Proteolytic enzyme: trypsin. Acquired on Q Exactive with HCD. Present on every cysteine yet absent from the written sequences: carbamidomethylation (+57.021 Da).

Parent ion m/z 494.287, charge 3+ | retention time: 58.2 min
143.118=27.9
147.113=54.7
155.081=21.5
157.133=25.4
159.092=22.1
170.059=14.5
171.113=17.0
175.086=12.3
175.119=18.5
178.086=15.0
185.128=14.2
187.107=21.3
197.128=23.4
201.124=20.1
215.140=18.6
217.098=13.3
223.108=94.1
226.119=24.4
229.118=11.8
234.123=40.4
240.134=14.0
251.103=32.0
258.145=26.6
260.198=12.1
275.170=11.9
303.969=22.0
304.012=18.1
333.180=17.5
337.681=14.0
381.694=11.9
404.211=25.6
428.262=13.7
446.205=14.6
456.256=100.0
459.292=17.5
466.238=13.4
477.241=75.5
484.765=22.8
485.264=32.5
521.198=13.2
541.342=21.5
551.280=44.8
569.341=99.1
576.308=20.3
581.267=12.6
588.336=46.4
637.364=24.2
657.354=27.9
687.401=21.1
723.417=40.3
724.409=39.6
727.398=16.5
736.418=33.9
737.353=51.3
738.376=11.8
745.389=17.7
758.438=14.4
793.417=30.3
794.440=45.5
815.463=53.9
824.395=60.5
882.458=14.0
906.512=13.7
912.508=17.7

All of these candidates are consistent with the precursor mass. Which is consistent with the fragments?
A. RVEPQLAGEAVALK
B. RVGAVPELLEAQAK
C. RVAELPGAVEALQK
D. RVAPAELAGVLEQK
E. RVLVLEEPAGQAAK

Answer: C
Matching b and y ions: 6 for A, 1 for B, 12 for C, 3 for D and 1 for E.

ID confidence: 0.99
Matched peaks: {"147.113": "y1", "226.119": "PGA internal", "258.145": "y2-17", "275.170": "y2", "428.262": "a4", "456.256": "b4", "459.292": "y4", "541.342": "a5", "569.341": "b5", "588.336": "y5", "687.401": "y6", "723.417": "b7", "758.438": "y7", "794.440": "b8", "815.463": "y8", "912.508": "y9"}